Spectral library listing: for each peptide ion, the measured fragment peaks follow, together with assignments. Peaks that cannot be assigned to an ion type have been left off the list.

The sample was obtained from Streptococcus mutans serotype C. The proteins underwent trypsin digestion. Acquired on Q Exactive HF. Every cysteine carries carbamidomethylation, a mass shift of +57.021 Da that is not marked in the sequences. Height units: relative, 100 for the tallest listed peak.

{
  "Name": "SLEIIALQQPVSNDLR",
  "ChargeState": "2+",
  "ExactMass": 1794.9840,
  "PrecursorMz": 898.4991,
  "x": [173.128,175.119,201.123,215.139,243.134,288.202,330.165,356.218,415.255,425.239,443.250,556.336,604.302,609.363,627.373,800.425,910.468,911.460,928.483,1039.516,1056.542,1169.626,1240.665,1353.745],
  "y": [32,12,45,7,12,47,77,8,9,12,46,12,11,15,19,100,9,22,40,24,59,56,84,38],
  "ion": ["a2","y1","b2","int LE-CO","int LE","y2","b3","int LEI","a4","b4-H2O","b4","b5","y5","b6-H2O","b6","y7","y8-H2O","y8-NH3","y8","y9-NH3","y9","y10","y11","y12"]
}
Probability: 99%

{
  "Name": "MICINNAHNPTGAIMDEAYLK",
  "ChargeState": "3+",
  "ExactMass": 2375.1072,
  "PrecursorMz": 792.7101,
  "x": [217.137,245.131,260.196,405.163,423.263,623.336,738.367,869.406,982.486,1066.495,1110.540,1308.636,1422.697],
  "y": [100,10,7,9,9,8,7,22,8,8,7,26,11],
  "ion": ["a2","b2","y2","b3","y3","y5","y6","y7","y8","y19^2+","y10","y12","y13"]
}
Probability: 99%

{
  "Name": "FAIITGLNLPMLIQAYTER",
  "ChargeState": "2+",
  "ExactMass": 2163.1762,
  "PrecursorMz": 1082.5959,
  "x": [175.119,191.118,219.112,332.197,386.200,405.211,603.348,639.302,767.369,880.451,1221.628,1334.711,1448.753,1618.859,1719.907],
  "y": [3,2,19,17,3,3,8,5,11,9,100,19,31,22,22],
  "ion": ["y1","a2","b2","b3","int TGLN","y3","b6","y5","y6","y7","y10","y11","y12","y14","y15"]
}
Probability: 99%